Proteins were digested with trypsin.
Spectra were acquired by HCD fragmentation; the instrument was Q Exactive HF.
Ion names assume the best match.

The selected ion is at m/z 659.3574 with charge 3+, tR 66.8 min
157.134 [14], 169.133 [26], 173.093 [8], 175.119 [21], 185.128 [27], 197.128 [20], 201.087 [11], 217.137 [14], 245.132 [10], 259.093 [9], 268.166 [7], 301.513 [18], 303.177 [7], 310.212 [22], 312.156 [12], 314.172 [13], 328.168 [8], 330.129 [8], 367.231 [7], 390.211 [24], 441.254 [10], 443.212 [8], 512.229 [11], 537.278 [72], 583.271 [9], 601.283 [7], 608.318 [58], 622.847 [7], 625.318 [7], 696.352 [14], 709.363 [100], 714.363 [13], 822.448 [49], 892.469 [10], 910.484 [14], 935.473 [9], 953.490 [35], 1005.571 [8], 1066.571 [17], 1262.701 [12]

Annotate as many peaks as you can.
{"y_1 +R": 175.119, "y_2 +Q": 303.177, "y_3 +S": 390.211, "y_4 +F": 537.278, "y_5 +A": 608.318, "y_6 +T": 709.363, "y_7 +L": 822.448, "y_8 +M": 953.490, "y_9 +L": 1066.571, "y_11 +PV": 1262.701, "b_2 +IA": 185.128, "b_3 +E": 314.172, "b_4 +E": 443.212, "b_7 +SIA": 714.363, "b_9 +PV": 910.484, "y_8-H2O": 935.473, "y_11-H2O²⁺": 622.847, "b_5-H2O": 512.229, "b_6-H2O": 625.318, "b_7-H2O": 696.352, "b_9-H2O": 892.469, "b_10-H2O": 1005.571, "a_2": 157.134, "PV-CO internal": 169.133, "TA internal": 173.093, "PV internal": 197.128, "AE internal": 201.087, "LM-CO internal": 217.137, "LM internal": 245.132, "EE internal": 259.093, "APV internal": 268.166, "PVL internal": 310.212, "AEE internal": 330.129, "PVLM internal": 441.254}

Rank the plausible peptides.
IAEESIAPVLMLTAFSQR
Estimated probability: 0.99
Could also be: none close

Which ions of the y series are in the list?
y1, y2, y3, y4, y5, y6, y7, y8, y9 and y11.

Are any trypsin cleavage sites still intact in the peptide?
None were missed.

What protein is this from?
Response regulator (OGH68_08680, A0ABY6I3J7), residues 90 to 107.